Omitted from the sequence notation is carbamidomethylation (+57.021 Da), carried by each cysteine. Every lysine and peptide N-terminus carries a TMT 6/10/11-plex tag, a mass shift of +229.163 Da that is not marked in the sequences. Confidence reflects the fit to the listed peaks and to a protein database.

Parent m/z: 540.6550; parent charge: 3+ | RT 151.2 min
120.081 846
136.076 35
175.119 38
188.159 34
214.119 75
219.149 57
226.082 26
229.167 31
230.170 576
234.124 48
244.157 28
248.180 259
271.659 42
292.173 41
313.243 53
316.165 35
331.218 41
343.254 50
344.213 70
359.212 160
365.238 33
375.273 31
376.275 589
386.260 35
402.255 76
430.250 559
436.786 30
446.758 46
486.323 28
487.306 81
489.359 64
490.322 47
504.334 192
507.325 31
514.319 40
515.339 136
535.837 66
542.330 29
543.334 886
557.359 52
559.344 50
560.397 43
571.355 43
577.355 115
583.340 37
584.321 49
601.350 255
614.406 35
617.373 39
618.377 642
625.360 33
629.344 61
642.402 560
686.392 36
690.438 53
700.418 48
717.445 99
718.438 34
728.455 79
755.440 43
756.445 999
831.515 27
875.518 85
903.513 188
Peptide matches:
- EAIVNFVNQK, firm
Modifications: only the fixed ones | Precursor error: -1.0 ppm | Intensity explained: 78% | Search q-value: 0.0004 | Protein: Gamma-parvin (PARVG, Q9HBI0) | Measured neutral mass: 1618.943 Da | Residues whose order the peaks leave open: none
Fragment annotation: 756.445 = b5, 543.334 = b3, 120.081 = immonium F, 618.377 = y3, 376.275 = y1, 230.170 = intact tag, 642.402 = b4, 430.250 = b2, 601.350 = y3-NH3, 504.334 = y2, 903.513 = b6, 359.212 = b1, 515.339 = a3, 717.445 = y4, 875.518 = a6, 487.306 = y2-NH3, 402.255 = a2, 214.119 = VN internal, 700.418 = y4-NH3, 331.218 = a1, 614.406 = a4, 486.323 = y2-H2O, 244.157 = y2-NH3++

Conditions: Sampled organism(s): Homo sapiens. Sample details: material: lung tissue; clinical group: never-smoker lung adenocarcinoma without EGFR or ALK alteration; extract: tryptic peptides, high-pH reversed-phase fraction, global proteome; fraction: 17. The enzyme used for digestion was trypsin. Which instrument and fragmentation? Q Exactive and HCD.